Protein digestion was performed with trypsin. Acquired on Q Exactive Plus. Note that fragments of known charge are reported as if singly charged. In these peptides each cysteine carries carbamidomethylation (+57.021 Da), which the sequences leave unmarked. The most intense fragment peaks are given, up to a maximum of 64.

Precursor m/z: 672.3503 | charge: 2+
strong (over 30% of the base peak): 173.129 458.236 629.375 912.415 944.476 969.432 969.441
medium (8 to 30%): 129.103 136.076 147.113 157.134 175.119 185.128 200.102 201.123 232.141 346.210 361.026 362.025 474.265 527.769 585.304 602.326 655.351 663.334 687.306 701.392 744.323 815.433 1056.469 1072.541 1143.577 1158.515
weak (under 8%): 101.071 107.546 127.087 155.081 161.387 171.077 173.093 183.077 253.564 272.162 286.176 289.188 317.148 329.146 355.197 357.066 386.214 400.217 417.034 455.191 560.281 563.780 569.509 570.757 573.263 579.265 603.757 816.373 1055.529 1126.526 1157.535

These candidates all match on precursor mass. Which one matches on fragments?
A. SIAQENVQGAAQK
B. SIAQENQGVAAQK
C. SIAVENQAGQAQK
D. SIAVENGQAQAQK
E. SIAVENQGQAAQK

A fits best. The number of matched b and y ions is 12 for A, 10 for B, 8 for C, 7 for D and 7 for E.

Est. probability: 0.99
Interpreted peaks: {"y1": 147.113, "y3": 346.210, "y5": 474.265, "y6": 602.326, "y7": 701.392, "y8": 815.433, "y9": 944.476, "y10": 1072.541, "y11": 1143.577, "b2": 201.123, "b3": 272.162, "b4": 400.217, "y1-H2O": 129.103, "y6-NH3": 585.304, "y10-NH3": 1055.529, "y10-H2O++": 527.769, "y11-NH3": 1126.526, "y11-NH3++": 563.780, "a2": 173.129, "p-H2O++": 663.334, "int(GAA)": 200.102, "int(AQE)": 329.146, "Q immonium": 101.071}